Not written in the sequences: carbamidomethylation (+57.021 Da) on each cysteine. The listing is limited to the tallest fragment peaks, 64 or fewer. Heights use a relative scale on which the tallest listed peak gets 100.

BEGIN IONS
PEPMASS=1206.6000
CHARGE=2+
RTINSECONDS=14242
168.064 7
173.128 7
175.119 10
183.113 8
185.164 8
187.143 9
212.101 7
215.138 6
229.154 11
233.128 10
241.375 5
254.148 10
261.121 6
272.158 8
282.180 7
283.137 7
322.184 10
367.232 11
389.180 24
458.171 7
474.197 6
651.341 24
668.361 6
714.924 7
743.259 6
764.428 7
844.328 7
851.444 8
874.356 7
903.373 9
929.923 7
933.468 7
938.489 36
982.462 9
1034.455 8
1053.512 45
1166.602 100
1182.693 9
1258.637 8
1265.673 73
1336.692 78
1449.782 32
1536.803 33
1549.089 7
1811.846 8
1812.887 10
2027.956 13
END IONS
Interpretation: LASLSEDCSLAVLDSSLSELFR [0.99]
Molecular formula: C103H170N26O38S | Calculated monoisotopic mass: 2411.1890 Da | Mass error: -1.5 ppm | Share of listed intensity explained: 68% | Cleavages seen: 15 of 21 | Protein: Methylosome protein WDR77 (WDR77, Q9BQA1) | Organism: Homo sapiens | Observed mass: 2411.185 Da | Order taken from the database: L1-S3, S5-E6, D7-C8, S18-L20
Fragment ions: 175.119: y1, 322.184: y2, 651.341: y5, 764.428: y6, 851.444: y7, 938.489: y8, 1053.512: y9, 1166.602: y10, 1265.673: y11, 1336.692: y12, 1449.782: y13, 1536.803: y14, 1811.846: y16, 2027.956: y18, 272.158: b3, 254.148: b3-H2O, 367.232: b4-H2O

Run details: organism=Homo sapiens. Conditions of this sample: material: cultured cells; medium: RPMI 1640 with 10% fetal calf serum. Fragmentation used: HCD.